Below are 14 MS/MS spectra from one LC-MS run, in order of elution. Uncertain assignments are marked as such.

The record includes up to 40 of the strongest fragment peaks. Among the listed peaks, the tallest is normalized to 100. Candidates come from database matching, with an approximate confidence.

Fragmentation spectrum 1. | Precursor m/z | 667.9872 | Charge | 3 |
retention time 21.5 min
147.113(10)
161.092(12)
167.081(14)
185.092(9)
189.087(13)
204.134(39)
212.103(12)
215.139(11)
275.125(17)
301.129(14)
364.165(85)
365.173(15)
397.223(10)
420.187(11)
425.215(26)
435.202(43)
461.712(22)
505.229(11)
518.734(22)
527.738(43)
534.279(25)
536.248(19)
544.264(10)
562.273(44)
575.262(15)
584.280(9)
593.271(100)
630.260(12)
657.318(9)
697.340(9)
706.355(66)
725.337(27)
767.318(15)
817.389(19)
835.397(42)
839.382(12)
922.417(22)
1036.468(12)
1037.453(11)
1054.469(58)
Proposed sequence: TSVHHYGGTNIELGTAC[+57.0215]GK (99%)
Protein match: Ribosomal protein eL8/eL30/eS12/Gadd45 domain-containing protein (MMYC01_205612, A0A175W1D9)
Annotation: 147.113 y1; 204.134 y2; 364.165 y3; 435.202 y4; 536.248 y5; 593.271 y6; 706.355 y7; 835.397 y8; 189.087 b2; 425.215 b4; 562.273 b5; 725.337 b6; 839.382 b8; 1054.469 b10; 527.738 b10++; 584.280 b11++; 575.262 y6-H2O; 817.389 y8-H2O; 544.264 b5-H2O; 922.417 b9-H2O; 461.712 b9-H2O++; 1036.468 b10-H2O; 1037.453 b10-NH3; 518.734 b10-H2O++; 161.092 a2; 534.279 a5; 697.340 a6; 275.125 int(HH); 301.129 int(HY)

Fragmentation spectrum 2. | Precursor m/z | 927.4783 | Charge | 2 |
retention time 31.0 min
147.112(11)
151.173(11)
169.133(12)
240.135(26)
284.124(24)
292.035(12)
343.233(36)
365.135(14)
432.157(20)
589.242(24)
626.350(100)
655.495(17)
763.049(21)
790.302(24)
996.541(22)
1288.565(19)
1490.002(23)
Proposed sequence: SDEKEAVVELQPGEPVK (90%)
Protein match: Curved DNA-binding protein (MMYC01_202452, A0A175WAI3)
Annotation: 147.112 y1; 343.233 y3; 626.350 y6; 996.541 y9; 589.242 b5; 284.124 int(PGE)

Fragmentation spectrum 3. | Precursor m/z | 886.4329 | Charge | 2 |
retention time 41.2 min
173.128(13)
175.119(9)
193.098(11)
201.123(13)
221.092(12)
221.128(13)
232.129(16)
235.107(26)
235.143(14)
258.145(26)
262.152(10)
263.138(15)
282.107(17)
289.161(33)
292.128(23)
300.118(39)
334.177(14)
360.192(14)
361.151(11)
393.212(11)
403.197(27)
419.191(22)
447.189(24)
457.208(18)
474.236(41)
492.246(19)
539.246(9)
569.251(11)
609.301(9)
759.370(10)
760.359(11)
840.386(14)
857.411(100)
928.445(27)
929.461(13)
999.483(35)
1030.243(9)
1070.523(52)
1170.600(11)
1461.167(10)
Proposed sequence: GVPSDFVAAAPPATSDNR (90%)
Protein match: Cell division control protein 3 (MMYC01_203682, A0A175W7B2)
Annotation: 175.119 y1; 289.161 y2; 760.359 y7; 857.411 y8; 928.445 y9; 999.483 y10; 1070.523 y11; 840.386 y8-NH3; 282.107 int(PSD-H2O); 300.118 int(PSD); 447.189 int(PSDF)

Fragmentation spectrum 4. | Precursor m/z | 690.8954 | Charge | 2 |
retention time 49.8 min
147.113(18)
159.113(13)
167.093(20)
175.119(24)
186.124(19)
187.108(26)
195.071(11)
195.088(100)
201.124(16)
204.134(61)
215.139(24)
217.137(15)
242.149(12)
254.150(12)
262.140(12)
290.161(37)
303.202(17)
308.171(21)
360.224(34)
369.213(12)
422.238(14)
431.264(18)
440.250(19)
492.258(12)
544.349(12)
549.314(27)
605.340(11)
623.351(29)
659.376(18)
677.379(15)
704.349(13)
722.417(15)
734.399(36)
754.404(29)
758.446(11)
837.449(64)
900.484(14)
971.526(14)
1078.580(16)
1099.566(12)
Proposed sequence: HGITTLVDLAGVGK (99%)
Protein match: Pyranose dehydrogenase 3 (MMYC01_200074, A0A150ASY8)
Annotation: 147.113 y1; 204.134 y2; 303.202 y3; 360.224 y4; 431.264 y5; 544.349 y6; 659.376 y7; 758.446 y8; 195.088 b2; 308.171 b3; 623.351 b6; 722.417 b7; 837.449 b8; 1078.580 b11; 186.124 y2-H2O; 187.108 y2-NH3; 290.161 b3-H2O; 492.258 b5-H2O; 605.340 b6-H2O; 167.093 a2; 215.139 int(IT); 242.149 int(LAG)

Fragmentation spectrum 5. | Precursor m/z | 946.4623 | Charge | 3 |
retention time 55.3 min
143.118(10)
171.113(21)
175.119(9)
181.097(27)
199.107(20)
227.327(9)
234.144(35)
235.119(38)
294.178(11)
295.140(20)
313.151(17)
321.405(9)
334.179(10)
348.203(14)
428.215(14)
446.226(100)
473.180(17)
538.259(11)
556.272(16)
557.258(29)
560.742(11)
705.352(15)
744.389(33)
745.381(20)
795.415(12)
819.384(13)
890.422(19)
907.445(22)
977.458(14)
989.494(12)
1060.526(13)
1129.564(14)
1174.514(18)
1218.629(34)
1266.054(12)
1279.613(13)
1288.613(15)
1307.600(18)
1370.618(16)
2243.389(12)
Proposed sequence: AVPHIGWNNASC[+57.0215]PTNPTLYGLQPDSK (90%)
Protein match: Imidazole glycerol phosphate synthase hisHF (MMYC01_205218, A0A175W7I4)
Annotation: 234.144 y2; 446.226 y4; 744.389 y7; 907.445 y8; 1218.629 y11; 171.113 b2; 989.494 b9; 1060.526 b10; 1307.600 b12; 428.215 y4-H2O; 556.272 y5-H2O; 557.258 y5-NH3; 890.422 y8-NH3; 1129.564 b11-H2O; 143.118 a2; 181.097 int(PT-H2O); 199.107 int(PT); 235.119 int(PH); 295.140 int(PTN-H2O); 313.151 int(PTN); 348.203 int(PHI); 473.180 int(C[+57.0215]PTN)

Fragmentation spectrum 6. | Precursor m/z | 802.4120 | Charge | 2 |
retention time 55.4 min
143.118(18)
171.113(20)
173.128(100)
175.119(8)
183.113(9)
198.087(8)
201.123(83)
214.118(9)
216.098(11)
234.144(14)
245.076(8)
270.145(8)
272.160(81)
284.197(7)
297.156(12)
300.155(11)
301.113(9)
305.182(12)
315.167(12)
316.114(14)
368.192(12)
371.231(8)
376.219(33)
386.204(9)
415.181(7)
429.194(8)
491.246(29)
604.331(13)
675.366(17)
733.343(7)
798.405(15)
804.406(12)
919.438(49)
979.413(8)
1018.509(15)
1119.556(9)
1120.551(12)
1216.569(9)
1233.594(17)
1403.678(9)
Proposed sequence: SIAVNTVDEALDAASK (99%)
Protein match: Carbamoyl phosphate synthase arginine-specific large chain, mitochondrial (MMYC01_200506, A0A175WGX2)
Annotation: 234.144 y2; 305.182 y3; 376.219 y4; 491.246 y5; 604.331 y6; 675.366 y7; 804.406 y8; 919.438 y9; 1018.509 y10; 1119.556 y11; 1233.594 y12; 201.123 b2; 272.160 b3; 371.231 b4; 1216.569 y12-NH3; 183.113 b2-H2O; 173.128 a2; 143.118 int(AV-CO); 171.113 int(AV); 198.087 int(NT-H2O); 214.118 int(VN); 216.098 int(NT); 245.076 int(DE); 284.197 int(IAV); 297.156 int(VNT-H2O); 300.155 int(ALD); 315.167 int(VNT); 316.114 int(DEA); 386.204 int(AVNT); 415.181 int(VDEA); 1120.551 y11 13C

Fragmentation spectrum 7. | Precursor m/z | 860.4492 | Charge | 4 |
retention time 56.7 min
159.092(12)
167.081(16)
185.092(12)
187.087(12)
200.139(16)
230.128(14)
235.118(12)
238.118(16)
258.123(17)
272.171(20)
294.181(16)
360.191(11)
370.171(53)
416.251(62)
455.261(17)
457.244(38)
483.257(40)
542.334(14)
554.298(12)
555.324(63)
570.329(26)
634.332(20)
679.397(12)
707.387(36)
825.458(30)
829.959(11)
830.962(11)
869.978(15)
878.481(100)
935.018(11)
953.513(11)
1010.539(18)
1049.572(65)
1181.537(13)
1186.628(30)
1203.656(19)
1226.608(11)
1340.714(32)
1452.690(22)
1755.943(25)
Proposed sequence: AWQSGSSELAAPSANIIPPVYIHPTAQVHPTAK (60%)
Annotation: 416.251 y4; 1049.572 y10; 1186.628 y11; 829.959 y15++; 1755.943 y16; 878.481 y16++; 935.018 y17++; 258.123 b2; 200.139 y2-H2O; 869.978 y16-NH3++; 230.128 a2; 294.181 int(PPV); 360.191 int(PVY); 370.171 int(PSAN); 457.244 int(PPVY); 483.257 int(PSANI); 570.329 int(PPVYI); 634.332 int(PTAQVH); 707.387 int(PPVYIH); 159.092 W immonium

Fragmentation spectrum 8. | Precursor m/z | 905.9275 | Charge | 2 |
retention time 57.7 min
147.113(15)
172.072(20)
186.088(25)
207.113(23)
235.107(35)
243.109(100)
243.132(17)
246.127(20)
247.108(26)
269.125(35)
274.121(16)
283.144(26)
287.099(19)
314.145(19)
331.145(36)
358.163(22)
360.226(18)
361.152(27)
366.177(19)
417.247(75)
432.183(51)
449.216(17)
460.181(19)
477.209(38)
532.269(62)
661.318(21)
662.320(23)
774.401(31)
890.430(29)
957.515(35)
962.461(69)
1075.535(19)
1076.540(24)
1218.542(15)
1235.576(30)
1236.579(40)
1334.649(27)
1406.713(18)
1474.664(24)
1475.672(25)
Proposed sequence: GGQYAVC[+57.0215]LGMLEDGNVK (98%)
Protein match: 3'(2'),5'-bisphosphate nucleotidase (MMYC01_200072, A0A150ATW9)
Annotation: 147.113 y1; 360.226 y3; 417.247 y4; 532.269 y5; 661.318 y6; 774.401 y7; 962.461 y9; 1075.535 y10; 1235.576 y11; 1334.649 y12; 243.109 b3; 477.209 b5; 1218.542 y11-NH3; 460.181 b5-NH3; 449.216 a5; 172.072 int(GN); 186.088 int(GQ); 207.113 int(YA-CO); 235.107 int(YA); 243.132 int(LE); 246.127 int(C[+57.0215]L-CO); 274.121 int(C[+57.0215]L); 287.099 int(DGN); 331.145 int(AVC[+57.0215]); 358.163 int(LED); 1076.540 y10 13C; 1236.579 y11 13C

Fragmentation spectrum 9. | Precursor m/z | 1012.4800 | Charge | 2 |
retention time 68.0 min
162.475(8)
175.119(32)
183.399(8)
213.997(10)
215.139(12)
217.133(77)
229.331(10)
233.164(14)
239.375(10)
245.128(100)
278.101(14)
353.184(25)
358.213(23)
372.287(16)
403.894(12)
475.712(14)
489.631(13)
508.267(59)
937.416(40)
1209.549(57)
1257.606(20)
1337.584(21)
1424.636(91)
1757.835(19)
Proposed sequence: LEPFISQGSQGGAEDFWR (90%)
Protein match: E3 ubiquitin-protein ligase listerin (MMYC01_203780, A0A175W7L0)
Annotation: 175.119 y1; 508.267 y3; 937.416 y8; 1337.584 y12; 215.139 a2; 217.133 int(PF-CO); 245.128 int(PF); 358.213 int(PFI)

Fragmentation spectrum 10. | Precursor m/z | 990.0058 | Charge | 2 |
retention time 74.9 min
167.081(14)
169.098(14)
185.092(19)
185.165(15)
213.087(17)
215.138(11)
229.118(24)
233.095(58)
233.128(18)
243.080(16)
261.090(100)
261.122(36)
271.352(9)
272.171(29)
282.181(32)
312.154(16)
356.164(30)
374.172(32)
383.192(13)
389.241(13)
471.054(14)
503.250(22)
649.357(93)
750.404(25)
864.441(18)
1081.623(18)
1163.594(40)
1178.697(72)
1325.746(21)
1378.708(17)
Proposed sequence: EMIVETLGELNTPYLEK (90%)
Protein match: Bromodomain-containing factor 1 (MMYC01_200206, A0A175WID9)
Annotation: 389.241 y3; 649.357 y5; 750.404 y6; 864.441 y7; 1163.594 y10; 261.090 b2; 374.172 b3; 243.080 b2-H2O; 356.164 b3-H2O; 233.095 a2; 215.138 int(TL); 229.118 int(VE); 233.128 int(PY-CO); 261.122 int(PY); 503.250 int(PYLE)

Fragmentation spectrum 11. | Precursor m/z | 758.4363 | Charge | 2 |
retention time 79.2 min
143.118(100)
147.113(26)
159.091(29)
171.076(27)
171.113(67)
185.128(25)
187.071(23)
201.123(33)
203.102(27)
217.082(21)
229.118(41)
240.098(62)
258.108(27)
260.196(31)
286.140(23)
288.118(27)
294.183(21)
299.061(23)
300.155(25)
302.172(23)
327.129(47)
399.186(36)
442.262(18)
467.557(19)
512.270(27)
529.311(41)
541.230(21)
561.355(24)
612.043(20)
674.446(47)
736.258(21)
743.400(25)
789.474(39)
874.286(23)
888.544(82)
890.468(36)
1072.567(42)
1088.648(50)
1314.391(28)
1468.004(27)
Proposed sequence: AVEQSLVDLSTLLK (99%)
Protein match: Something about silencing protein 10 (MMYC01_210208, A0A175VQ24)
Annotation: 147.113 y1; 260.196 y2; 561.355 y5; 674.446 y6; 789.474 y7; 888.544 y8; 1088.648 y10; 171.113 b2; 300.155 b3; 143.118 a2; 302.172 int(LST)

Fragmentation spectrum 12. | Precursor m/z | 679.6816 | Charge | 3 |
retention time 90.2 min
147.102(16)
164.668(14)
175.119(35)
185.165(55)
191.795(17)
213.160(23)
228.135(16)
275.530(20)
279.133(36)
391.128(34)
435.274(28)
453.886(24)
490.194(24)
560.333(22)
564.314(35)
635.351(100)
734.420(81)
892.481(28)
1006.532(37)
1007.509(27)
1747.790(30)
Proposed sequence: VIC[+57.0215]TEVSELNSAVAELFR (90%)
Protein match: Nucleoporin NUP82 (MMYC01_209799, A0A175VPS7)
Annotation: 175.119 y1; 435.274 y3; 564.314 y4; 635.351 y5; 734.420 y6; 892.481 y8; 1006.532 y9; 213.160 b2; 185.165 a2; 228.135 int(LN); 391.128 int(C[+57.0215]TE); 490.194 int(C[+57.0215]TEV)

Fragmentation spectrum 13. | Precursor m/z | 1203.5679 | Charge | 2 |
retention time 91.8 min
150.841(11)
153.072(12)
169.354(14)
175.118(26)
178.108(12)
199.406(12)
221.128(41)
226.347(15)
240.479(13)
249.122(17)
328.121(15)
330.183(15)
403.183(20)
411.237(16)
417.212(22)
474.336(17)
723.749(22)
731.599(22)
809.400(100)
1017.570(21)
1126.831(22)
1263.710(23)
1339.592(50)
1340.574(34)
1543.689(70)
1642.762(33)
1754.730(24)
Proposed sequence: TFLDTSVVGFGGDVSDMQFLDR (90%)
Protein match: Proteasome subunit beta (MMYC01_206302, A0A175VX63)
Annotation: 175.118 y1; 809.400 y6; 1339.592 y12; 1543.689 y14; 1642.762 y15; 249.122 b2; 221.128 a2; 403.183 int(DTSV)

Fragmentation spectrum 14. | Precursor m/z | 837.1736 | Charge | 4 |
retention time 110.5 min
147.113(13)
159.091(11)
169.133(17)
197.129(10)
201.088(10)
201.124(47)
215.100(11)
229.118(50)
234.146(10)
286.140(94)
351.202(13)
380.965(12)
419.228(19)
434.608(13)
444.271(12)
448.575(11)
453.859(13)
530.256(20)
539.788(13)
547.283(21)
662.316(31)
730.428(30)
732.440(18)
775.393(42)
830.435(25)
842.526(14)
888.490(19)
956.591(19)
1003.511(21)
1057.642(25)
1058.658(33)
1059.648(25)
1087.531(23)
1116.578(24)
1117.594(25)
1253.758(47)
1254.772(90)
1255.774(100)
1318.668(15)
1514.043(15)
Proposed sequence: STKLDDVAAEGLLGGSIADVDAMLDLLDQGQSK (90%)
Protein match: 3'(2'),5'-bisphosphate nucleotidase (MMYC01_200072, A0A150ATW9)
Annotation: 147.113 y1; 234.146 y2; 419.228 y4; 547.283 y5; 662.316 y6; 775.393 y7; 888.490 y8; 1003.511 y9; 1116.578 y10; 1318.668 y12; 830.435 b8; 1087.531 b11; 530.256 y5-NH3; 286.140 int(DVA)

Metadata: In terms of species, the sample is from Madurella mycetomatis. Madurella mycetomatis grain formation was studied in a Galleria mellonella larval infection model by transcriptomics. Mycelia grown 7 days in iron-deplete medium, ground in liquid nitrogen, SDS lysis, FASP tryptic digest; 250 ng peptides on Dionex RSLCnano with Q Exactive, 2 h 13 min gradient, Top15 DDA; Proteome Discoverer search. Sample details: strain: MM55; material: mycelia; treatment: iron limitation; time: 7 days; medium: iron-deplete yeast nitrogen base with glucose and glutamine, pH 6.5; extract: SDS lysate, FASP tryptic digest. enzyme=trypsin. Recorded with HCD fragmentation (instrument: Q Exactive).